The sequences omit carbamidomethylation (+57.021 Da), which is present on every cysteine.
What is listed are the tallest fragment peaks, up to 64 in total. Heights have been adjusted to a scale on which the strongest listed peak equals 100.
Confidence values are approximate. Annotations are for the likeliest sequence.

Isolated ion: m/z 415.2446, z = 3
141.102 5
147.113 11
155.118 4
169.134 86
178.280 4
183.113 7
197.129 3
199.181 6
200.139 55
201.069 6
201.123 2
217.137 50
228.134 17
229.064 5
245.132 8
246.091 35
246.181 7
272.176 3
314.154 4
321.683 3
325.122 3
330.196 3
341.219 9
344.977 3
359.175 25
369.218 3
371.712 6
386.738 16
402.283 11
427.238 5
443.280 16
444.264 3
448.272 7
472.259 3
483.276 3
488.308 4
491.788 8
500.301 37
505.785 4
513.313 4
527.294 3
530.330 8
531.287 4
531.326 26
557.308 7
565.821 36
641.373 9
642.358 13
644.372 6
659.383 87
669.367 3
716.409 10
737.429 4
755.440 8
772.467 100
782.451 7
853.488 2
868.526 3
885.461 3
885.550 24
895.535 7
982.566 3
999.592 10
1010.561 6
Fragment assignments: {"y1+ +K": 147.11, "y2+ +V": 246.18, "y3+ +R": 402.28, "y4+ +E": 531.33, "y5+ +Q": 659.38, "y5++": 330.20, "y6+ +L": 772.47, "y6++": 386.74, "y7+ +L": 885.55, "y7++": 443.28, "y8+ +N": 999.59, "y8++": 500.30, "y9++ +M": 565.82, "b2+ +LM": 245.13, "b3+ +N": 359.18, "b4+ +L": 472.26, "y4-H2O+": 513.31, "y5-H2O+": 641.37, "y5-NH3+": 642.36, "y5-NH3++": 321.68, "y6-NH3+": 755.44, "y7-NH3+": 868.53, "y8-NH3+": 982.57, "y8-NH3++": 491.79, "y9-NH3++": 557.31, "a2+": 217.14, "a4+": 444.26, "internal NL-CO": 200.14, "internal NL": 228.13, "internal MN": 246.09, "internal NLL": 341.22, "internal LQER": 527.29}
Sequence: LMNLLQERVK
Reliability: near certain
Molecular formula: C54H98N16O15S; Calculated mass: 1242.7118 Da; Precursor mass error: +0.1 ppm; Matched intensity: 73%; Bond coverage: 9 of 9; Observed mass: 1242.712 Da

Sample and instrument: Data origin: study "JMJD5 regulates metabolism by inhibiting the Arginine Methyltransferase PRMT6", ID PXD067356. Species listed for the study: Homo sapiens and Mus musculus. Sample details: genotype: JMJD5 catalytically dead mutant. Digest: trypsin. Fragmentation was carried out by HCD, with Orbitrap Fusion Lumos as the instrument.